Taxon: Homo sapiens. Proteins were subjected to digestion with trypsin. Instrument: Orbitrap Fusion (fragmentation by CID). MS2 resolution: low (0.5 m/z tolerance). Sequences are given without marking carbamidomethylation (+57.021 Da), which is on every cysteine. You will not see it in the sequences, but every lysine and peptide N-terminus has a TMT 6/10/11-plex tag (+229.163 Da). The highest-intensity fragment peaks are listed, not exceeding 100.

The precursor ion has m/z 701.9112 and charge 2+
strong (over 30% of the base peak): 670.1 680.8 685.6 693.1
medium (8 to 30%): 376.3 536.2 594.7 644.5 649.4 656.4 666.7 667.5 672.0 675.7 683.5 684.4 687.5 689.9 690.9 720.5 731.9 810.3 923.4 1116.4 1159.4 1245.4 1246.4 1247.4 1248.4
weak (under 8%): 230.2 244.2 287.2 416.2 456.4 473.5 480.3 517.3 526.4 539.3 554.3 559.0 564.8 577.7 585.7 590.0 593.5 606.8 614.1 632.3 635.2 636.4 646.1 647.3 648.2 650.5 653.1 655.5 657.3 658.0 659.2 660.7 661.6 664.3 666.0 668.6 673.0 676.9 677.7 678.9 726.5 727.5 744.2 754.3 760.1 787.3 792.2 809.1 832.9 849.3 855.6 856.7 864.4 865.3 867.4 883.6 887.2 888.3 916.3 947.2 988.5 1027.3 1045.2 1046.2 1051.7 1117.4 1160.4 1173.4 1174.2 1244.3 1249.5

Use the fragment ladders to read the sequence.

Neutral precursor mass: 1401.808 Da, from m/z 701.9112 at charge 2+.

Start at 19.018 (water plus a proton) and follow the y series from the C-terminus:
y1 376.3: +357.3 = K(+229.16)
y2 536.2: +159.9 = C(+57.02)
y3 649.4: +113.2 = L/I
y4 720.5: +71.1 = A
Subtracting the last y ion from MH+: 682.3 = a gap (residues unknown)

Stepping through the b ions from the N-terminus, beginning from a proton (1.007):
b1 287.2: +286.2 = G with the terminal +229.16
b 554.3: +267.1 = a gap (residues unknown)
b 683.5: +129.2 = E
b 754.3: +70.8 = A
b 867.4: +113.1 = L/I
Taking water and the last b ion from MH+ leaves 517.4 = possibly C(+57.02) + K(+229.16) (order not shown)

Together the steps give G<267.1>EALCK, with each open stretch written as its mass. Mass does not tell L from I, so L stands for either.

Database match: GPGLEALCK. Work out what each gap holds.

PGL accounts for the 267.1 gap (calc. 267.158).
Calculated mass 1401.806 Da; observed 1401.808 Da.

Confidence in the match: 99%
Fragment matches: parent-H2O²⁺ 693.1, b5 683.5, y4 720.5, y1 376.3, y2 536.2, y3 649.4, b7 867.4, b4 554.3, b6 754.3, y3-NH3 632.3, b1 287.2, y3 13C 650.5